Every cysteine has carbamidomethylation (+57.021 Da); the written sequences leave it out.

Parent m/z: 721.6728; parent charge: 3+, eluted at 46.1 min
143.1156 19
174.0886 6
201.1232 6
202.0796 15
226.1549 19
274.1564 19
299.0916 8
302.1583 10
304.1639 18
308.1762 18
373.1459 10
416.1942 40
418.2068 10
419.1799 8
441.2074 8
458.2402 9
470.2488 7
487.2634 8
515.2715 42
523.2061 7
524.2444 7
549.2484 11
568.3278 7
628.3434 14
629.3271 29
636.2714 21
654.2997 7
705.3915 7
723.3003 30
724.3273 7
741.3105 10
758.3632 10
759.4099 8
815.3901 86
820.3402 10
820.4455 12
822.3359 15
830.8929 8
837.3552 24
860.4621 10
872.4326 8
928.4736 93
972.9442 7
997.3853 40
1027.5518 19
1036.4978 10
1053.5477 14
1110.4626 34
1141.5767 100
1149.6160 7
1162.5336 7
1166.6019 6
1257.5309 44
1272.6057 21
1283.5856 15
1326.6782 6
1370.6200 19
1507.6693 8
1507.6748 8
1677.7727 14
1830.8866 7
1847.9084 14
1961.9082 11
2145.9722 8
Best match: SNNGLAVHIFLCNSSMENR
Confidence in the match: 99%
Lower-ranked matches: nothing close
Modified residues: only the fixed ones; Formula: C89H143N29O30S2; Explained intensity: 33%; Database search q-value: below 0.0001; Stretches of unproven order: S1-N2, A6-V7, E17-R19
Assignments: y_10 = 1257.53 | y_8 = 997.39 | y_9 = 1110.46 | y_6 = 723.30 | y_7 = 837.36 | y_5 = 636.27 | y_11 = 1370.62 | b_2 = 202.08 | y_14 = 1677.77 | b_10 = 1053.55 | y_16 = 1847.91 | y_17 = 1961.91 | y_4 = 549.25 | y_3 = 418.21 | b_4 = 373.15 | y_7-NH3 = 820.34 | y_7^2 = 419.18 | y_14-NH3^2 = 830.89 | y_12 = 1507.67 | b_11-NH3 = 1149.62 | y_17-NH3^2 = 972.94 | y_16-NH3 = 1830.89 | a_2 = 174.09 | b_12 = 1326.68

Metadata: Protein digestion was performed with trypsin.